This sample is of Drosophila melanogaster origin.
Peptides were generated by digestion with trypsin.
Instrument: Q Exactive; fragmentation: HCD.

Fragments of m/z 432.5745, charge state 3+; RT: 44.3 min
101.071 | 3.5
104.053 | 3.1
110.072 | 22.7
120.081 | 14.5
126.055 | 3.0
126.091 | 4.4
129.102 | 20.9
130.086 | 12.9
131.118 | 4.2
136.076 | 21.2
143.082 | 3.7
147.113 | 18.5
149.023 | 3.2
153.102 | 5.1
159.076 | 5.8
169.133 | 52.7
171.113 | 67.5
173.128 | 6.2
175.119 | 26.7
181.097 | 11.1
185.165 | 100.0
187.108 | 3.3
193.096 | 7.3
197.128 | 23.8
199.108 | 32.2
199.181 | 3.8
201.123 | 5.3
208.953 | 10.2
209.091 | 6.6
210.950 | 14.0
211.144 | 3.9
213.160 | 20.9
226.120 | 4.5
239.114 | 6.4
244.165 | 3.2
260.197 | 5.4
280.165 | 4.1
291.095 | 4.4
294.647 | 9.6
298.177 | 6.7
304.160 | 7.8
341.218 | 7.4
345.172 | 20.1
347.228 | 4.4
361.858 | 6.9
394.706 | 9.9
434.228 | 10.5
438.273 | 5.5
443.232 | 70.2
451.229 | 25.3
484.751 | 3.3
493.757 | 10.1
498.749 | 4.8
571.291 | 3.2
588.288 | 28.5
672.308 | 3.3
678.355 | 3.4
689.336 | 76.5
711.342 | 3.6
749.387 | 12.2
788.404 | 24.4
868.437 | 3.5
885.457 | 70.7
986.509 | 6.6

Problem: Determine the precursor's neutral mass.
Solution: Taking the proton mass 1.00728 off the m/z and then multiplying by 3 gives 1294.702 Da.

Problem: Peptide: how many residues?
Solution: Its length is 11 residues.

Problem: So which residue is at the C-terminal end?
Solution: It is arginine (R).

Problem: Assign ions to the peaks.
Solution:
| m/z | ion |
|---|---|
| 175.12 | y1 +R |
| 304.16 | y2 +E |
| 451.23 | y3 +F |
| 226.12 | y3²⁺ |
| 588.29 | y4 +H |
| 294.65 | y4²⁺ |
| 689.34 | y5 +T |
| 345.17 | y5²⁺ |
| 788.40 | y6 +V |
| 394.71 | y6²⁺ |
| 885.46 | y7 +P |
| 443.23 | y7²⁺ |
| 986.51 | y8 +T |
| 493.76 | y8²⁺ |
| 361.86 | y9³⁺ +P |
| 213.16 | b2 +VL |
| 672.31 | y5-NH3 |
| 868.44 | y7-NH3 |
| 434.23 | y7-H2O²⁺ |
| 484.75 | y8-H2O²⁺ |
| 185.17 | a2 |
| 169.13 | int PV-CO |
| 171.11 | int PT-CO |
| 173.13 | int VT-CO |
| 181.10 | int PT-H2O |
| 197.13 | int PV |
| 199.11 | int PT |
| 201.12 | int VT |
| 211.14 | int LP |
| 239.11 | int TH |
| 280.17 | int TPV-H2O |
| 298.18 | int TPV |
| 711.34 | int PVTHFE |
| 110.07 | immonium H |
| 120.08 | immonium F |

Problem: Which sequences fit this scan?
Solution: {"VLPTPVTHFER": "confident, 99%"}